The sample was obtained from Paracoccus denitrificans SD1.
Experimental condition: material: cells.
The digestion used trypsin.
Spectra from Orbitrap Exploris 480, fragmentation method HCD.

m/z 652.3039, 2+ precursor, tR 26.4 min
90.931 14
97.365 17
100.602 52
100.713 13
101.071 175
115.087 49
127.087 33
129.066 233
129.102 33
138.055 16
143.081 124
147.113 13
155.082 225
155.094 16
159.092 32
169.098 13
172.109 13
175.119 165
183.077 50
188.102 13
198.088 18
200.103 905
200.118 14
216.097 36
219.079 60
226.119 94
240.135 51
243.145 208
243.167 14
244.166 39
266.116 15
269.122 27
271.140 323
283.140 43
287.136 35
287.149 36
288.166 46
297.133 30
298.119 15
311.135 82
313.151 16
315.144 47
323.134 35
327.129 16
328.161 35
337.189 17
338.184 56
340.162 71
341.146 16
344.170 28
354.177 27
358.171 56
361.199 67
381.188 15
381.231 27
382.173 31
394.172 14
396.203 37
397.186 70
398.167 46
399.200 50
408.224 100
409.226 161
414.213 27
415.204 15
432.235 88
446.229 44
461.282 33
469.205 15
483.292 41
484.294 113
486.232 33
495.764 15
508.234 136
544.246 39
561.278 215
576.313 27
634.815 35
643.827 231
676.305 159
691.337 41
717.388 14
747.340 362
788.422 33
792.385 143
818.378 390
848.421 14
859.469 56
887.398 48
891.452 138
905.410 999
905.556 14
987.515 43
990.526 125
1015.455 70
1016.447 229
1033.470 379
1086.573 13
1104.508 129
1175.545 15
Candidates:
1. GAAAQSAADEAWR, confident
Mods: none
Explained intensity: 66%
Organism: Paracoccus denitrificans
Measured neutral mass: 1302.593 Da
Residues the ladder does not order: G1-A2
Fragment assignments:
y1: 175.119
y2: 361.199
y3: 432.235
y4: 561.278
y5: 676.305
y6: 747.340
y7: 818.378
y8: 905.410
y9: 1033.470
y10: 1104.508
y11: 1175.545
b2: 129.066
b3: 200.103
b4: 271.140
b5: 399.200
b6: 486.232
y2-NH3: 344.170
y8-H2O: 887.398
y9-H2O: 1015.455
y9-NH3: 1016.447
y9-H2O(2+): 508.234
b5-H2O: 381.188
b5-NH3: 382.173
b6-NH3: 469.205
a2: 101.071
a3: 172.109
a4: 243.145
internal AA-CO: 115.087
internal AA: 143.081
internal QS-CO: 188.102
internal QS-H2O: 198.088
internal QS: 216.097
internal AQS-H2O: 269.122
internal AQS: 287.136
internal AAQS: 358.171
immonium W: 159.092